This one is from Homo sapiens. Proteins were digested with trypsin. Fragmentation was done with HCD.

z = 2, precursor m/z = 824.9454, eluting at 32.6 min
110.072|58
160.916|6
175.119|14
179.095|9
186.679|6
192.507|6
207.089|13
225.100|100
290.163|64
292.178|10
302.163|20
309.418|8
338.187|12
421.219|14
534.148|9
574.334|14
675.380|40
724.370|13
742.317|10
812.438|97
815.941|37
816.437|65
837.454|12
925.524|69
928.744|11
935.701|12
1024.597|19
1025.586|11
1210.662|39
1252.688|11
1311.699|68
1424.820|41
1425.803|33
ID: HSITGEVIHTGTLQR, 99%
PTMs: none; Chemical formula: C70H117N23O23; Calculated mass: 1647.8693 Da; Share of listed intensity explained: 76%; Protein: Zinc finger protein 816 (ZNF816, Q0VGE8); Protein's organism: Homo sapiens; Observed mass: 1647.876 Da; Residues whose order the peaks leave open: H1-S2, G5-E6, G11-Q14
Fragment matches:
- imm. H, 110.072
- y1, 175.119
- b2-H2O, 207.089
- b2, 225.100
- b3, 338.187
- b4-H2O, 421.219
- y5, 574.334
- y6, 675.380
- b7, 724.370
- y7, 812.438
- precursor-H2O^2+, 815.941
- precursor-NH3^2+, 816.437
- b8, 837.454
- y8, 925.524
- y9, 1024.597
- y11, 1210.662
- y12, 1311.699
- y13, 1424.820